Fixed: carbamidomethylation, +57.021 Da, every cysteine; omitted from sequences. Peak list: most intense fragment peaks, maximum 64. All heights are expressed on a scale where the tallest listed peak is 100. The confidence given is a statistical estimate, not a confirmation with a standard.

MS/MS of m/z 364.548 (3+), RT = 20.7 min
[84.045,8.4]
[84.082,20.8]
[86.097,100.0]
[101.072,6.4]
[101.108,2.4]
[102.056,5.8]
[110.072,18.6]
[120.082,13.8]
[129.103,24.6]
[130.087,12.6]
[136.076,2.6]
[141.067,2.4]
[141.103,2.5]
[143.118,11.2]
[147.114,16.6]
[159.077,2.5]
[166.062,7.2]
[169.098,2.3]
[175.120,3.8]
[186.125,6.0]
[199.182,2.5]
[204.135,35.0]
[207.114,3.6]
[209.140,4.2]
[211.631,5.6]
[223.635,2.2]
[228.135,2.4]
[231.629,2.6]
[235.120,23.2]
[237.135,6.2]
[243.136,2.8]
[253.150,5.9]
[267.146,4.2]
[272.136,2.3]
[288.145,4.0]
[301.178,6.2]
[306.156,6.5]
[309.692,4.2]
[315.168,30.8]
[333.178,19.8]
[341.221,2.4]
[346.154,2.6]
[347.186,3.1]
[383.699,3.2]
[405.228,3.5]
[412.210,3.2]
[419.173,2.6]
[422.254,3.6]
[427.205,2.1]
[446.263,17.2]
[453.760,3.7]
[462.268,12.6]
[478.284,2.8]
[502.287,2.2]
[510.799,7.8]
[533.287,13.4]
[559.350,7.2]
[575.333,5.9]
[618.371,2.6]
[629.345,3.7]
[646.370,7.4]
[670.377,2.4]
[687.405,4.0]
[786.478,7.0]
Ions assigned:
y(1)+	147.114
y(2)+	204.135
y(3)+	333.178
y(4)+	446.263
y(4)++	223.635
y(5)+	559.350
y(6)+	687.405
y(7)+	786.478
y(8)++	462.268
y(9)++	510.799
b(2)+	169.098
b(3)+	306.156
b(4)+	405.228
b(5)+	533.287
b(5)++	267.146
b(6)+	646.370
y(1)-H2O+	129.103
y(1)-NH3+	130.087
y(2)-H2O+	186.125
y(3)-H2O+	315.168
y(6)-NH3+	670.377
y(8)-NH3++	453.760
y(9)-NH3++	502.287
b(3)-H2O+	288.145
b(6)-NH3+	629.345
a(2)+	141.103
a(6)+	618.371
internal HV-CO	209.140
internal VQ	228.135
internal PH	235.120
internal HV	237.135
internal IE	243.136
internal VQL	341.221
internal PHVQL	575.333
imm. E-H2O	84.045
imm. K-NH3	84.082
imm. L/I	86.097
imm. Q	101.072
imm. K	101.108
imm. E	102.056
imm. H	110.072
Proposed sequence: APHVQLIEGK
Chance of being right: 99%
Mods: none
Elemental formula: C49H82N14O14
Intensity explained: 83%
Bonds covered: 9 of 9
Protein match: Protein 4.1 (EPB41L2, A0A3Q2LMX0)
Organism: Equus caballus
Neutral mass: 1090.622 Da
Order taken from the database: none

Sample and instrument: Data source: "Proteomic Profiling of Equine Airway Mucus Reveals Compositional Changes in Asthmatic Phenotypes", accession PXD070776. The sample under study is from Equus caballus. Conditions of this sample: material: airway mucus from bronchoalveolar lavage fluid; extract: Alcian Blue precipitated mucus pellet, FASP tryptic digest. Digestion enzyme: trypsin. Fragmentation by HCD; spectra measured on Q Exactive HF.